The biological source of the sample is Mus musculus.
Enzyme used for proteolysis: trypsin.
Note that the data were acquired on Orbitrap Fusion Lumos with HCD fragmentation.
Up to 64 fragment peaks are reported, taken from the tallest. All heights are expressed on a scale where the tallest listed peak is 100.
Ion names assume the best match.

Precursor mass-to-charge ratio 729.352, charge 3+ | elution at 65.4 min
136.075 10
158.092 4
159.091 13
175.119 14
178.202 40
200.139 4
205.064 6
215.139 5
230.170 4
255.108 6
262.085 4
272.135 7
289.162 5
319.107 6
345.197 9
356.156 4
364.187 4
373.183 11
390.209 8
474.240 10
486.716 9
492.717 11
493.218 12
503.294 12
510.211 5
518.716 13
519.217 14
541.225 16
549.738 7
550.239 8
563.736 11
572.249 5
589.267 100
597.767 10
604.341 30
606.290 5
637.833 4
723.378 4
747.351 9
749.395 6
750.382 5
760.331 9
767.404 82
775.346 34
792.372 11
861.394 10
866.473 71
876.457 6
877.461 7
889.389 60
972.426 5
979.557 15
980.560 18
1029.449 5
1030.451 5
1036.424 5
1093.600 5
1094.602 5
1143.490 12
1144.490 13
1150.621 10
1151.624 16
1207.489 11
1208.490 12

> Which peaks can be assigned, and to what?
175.119: y1
289.162: y2
390.209: y3
503.294: y4
604.341: y5
767.404: y6
866.473: y7
979.557: y8
1093.600: y9
1150.621: y10
345.197: b1
474.240: b2
589.267: b3
775.346: b4
889.389: b5
1036.424: b6
1207.489: b8
158.092: y1-NH3
272.135: y2-NH3
373.183: y3-NH3
749.395: y6-H2O
750.382: y6-NH3
972.426: b6-CH4SO
1029.449: b7-CH4SO
1143.490: b8-CH4SO
747.351: a4
861.394: a5
205.064: internal M[+15.9949]G
215.139: internal TL
262.085: internal NM[+15.9949]
319.107: internal NM[+15.9949]G
364.187: internal VYT
136.075: immonium Y
159.091: immonium W
230.170: tag ion
980.560: y8 isotope
1030.451: b7-CH4SO isotope
1094.602: y9 isotope
1144.490: b8-CH4SO isotope
1208.490: b8 isotope

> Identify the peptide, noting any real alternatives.
[+229.1629]-DEDWNM[+15.9949]GNIVYTLTNR - 99%

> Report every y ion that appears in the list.
y1, y2, y3, y4, y5, y6, y7, y8, y9 and y10.